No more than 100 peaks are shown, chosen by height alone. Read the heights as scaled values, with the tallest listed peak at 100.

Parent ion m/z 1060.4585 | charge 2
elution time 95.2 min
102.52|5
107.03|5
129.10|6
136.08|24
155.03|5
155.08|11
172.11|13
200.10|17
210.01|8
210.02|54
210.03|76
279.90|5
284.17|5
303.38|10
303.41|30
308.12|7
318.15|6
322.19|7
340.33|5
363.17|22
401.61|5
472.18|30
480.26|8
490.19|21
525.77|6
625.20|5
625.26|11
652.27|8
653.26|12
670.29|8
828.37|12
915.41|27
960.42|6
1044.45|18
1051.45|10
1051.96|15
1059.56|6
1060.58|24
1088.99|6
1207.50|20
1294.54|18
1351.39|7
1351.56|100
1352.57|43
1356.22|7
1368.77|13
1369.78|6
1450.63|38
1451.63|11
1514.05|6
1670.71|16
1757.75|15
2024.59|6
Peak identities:
  322.19 y2 +FR
  480.26 y4 +SA
  828.37 y7 +C(cam)ST
  915.41 y8 +S
  1044.45 y9 +E
  1207.50 y10 +Y
  1294.54 y11 +S
  1351.56 y12 +G
  1450.63 y13 +V
  1670.71 y15 +GY
  1757.75 y16 +S
  200.10 b2 +QA
  363.17 b3 +Y
  670.29 b6 +SGY
  490.19 b5-NH3
  652.27 b6-H2O
  653.26 b6-NH3
  172.11 a2
  1051.45 parent-H2O 2+
  308.12 int. YSG
  136.08 immonium Y
  1051.96 parent-H2O 2+ 13C
  1352.57 y12 13C
  1451.63 y13 13C
Likeliest peptide: QAYSGYVGSYESC(cam)STSAFR (99%)
Modified residues: carbamidomethylation on C13
Chemical formula: C91H130N24O33S
Monoisotopic mass: 2118.8953 Da
Matched intensity: 57%
Backbone bonds with an ion: 12 of 18
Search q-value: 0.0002
Taxon: Drosophila melanogaster
Residues the ladder does not order: Q1-A2, G5-Y6, C13-T15, S16-A17, F18-R19

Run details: The sample was obtained from Drosophila melanogaster. Digestion enzyme: trypsin. Tandem mass spectra were obtained by HCD.